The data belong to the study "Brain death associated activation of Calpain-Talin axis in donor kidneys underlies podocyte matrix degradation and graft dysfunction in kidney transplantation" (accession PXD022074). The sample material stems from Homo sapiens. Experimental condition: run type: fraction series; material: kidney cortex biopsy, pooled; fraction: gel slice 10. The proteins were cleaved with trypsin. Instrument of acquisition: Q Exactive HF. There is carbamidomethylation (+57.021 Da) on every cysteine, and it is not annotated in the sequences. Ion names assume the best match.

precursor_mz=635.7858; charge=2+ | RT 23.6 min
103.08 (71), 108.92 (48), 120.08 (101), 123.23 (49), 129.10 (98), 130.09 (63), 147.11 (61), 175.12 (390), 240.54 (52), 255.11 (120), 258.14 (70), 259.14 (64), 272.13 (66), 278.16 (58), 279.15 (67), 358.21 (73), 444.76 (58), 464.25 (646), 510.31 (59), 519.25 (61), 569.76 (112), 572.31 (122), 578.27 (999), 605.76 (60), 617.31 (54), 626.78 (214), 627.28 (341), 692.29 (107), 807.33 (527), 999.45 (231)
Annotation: y10++ at 578.27; y4 at 464.25; b7 at 807.33; y1 at 175.12; precursor-NH3++ at 627.28; y9 at 999.45; precursor-H2O++ at 626.78; b2-NH3 at 255.11; y10-NH3++ at 569.76; b6 at 692.29; imm(F) at 120.08; b2 at 272.13; y2-NH3 at 259.14
First choice: DRGSFEDSTTR - 99%
Modified residues: none | Molecular formula: C50H79N17O22 | Calculated mass: 1269.5586 Da | Share of listed intensity explained: 78% | Backbone bonds with an ion: 5 of 10 | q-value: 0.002 | Protein: cGMP-dependent protein kinase 1 (PRKG1, Q13976) | Position in protein: 452-462 | Precursor neutral mass: 1269.557 Da